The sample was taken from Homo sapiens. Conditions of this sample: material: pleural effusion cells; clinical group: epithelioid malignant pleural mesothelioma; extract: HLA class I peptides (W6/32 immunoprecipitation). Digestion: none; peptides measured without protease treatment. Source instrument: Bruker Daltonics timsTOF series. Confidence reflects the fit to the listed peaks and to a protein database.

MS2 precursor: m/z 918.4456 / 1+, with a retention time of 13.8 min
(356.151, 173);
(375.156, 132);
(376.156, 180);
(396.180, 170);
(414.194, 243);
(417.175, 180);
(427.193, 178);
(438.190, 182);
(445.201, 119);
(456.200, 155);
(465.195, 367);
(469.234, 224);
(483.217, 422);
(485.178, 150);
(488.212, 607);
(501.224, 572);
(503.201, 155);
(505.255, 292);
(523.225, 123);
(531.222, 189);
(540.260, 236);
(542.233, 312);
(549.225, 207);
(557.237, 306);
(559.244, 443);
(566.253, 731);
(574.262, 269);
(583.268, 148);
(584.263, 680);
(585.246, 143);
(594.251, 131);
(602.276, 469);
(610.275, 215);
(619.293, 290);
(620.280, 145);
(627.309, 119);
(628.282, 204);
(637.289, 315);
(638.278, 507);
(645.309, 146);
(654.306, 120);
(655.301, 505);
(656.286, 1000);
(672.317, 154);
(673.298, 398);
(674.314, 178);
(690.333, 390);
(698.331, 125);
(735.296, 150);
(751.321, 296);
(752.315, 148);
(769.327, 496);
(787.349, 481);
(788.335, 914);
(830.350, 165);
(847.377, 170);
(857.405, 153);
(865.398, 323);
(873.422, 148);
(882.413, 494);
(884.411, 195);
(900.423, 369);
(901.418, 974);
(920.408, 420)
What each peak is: [(505.255, "y5"), (619.293, "y6 +N"), (690.333, "y7 +A"), (414.194, "b4"), (501.224, "b5 +S"), (602.276, "b6 +T"), (787.349, "b8 +AN"), (672.317, "y7-H2O"), (396.180, "b4-H2O"), (483.217, "b5-H2O"), (584.263, "b6-H2O"), (585.246, "b6-NH3"), (655.301, "b7-H2O"), (656.286, "b7-NH3"), (900.423, "precursor-H2O"), (901.418, "precursor-NH3")]
Interpretation: EVANSTANL
ID confidence: 99%
Elemental formula: C37H63N11O16
Theoretical neutral mass: 917.4454 Da
Error: -7.7 ppm
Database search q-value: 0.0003
Precursor neutral mass: 917.438 Da
Residues the ladder does not order: E1-V2, A7-N8